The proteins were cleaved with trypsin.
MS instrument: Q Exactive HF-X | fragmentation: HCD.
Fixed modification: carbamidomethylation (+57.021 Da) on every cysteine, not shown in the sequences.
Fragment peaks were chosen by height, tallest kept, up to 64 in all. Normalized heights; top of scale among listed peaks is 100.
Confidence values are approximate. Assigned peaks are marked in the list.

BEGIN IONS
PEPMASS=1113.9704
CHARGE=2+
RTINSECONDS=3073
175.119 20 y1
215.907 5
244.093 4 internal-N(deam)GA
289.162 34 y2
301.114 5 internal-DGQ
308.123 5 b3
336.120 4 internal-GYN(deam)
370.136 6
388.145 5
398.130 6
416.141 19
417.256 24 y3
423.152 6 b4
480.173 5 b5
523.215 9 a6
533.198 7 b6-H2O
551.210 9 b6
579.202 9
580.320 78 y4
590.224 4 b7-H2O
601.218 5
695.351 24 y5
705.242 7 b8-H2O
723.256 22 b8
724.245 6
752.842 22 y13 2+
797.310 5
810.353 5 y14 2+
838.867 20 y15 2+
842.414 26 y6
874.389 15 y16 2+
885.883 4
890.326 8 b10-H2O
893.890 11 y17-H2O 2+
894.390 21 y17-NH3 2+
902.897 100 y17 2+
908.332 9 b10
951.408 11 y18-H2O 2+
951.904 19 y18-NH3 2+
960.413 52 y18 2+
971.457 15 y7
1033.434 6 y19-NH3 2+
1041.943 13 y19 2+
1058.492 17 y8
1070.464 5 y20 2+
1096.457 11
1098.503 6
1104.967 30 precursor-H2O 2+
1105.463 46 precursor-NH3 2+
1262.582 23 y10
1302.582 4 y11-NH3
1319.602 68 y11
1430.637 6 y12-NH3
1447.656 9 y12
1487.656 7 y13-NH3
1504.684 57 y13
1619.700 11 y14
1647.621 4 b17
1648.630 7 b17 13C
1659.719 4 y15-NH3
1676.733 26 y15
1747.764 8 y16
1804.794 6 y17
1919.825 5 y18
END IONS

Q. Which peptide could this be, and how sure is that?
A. SGYN(deam)GAGDGQGFGSEFDYKNR
Conf.: 99%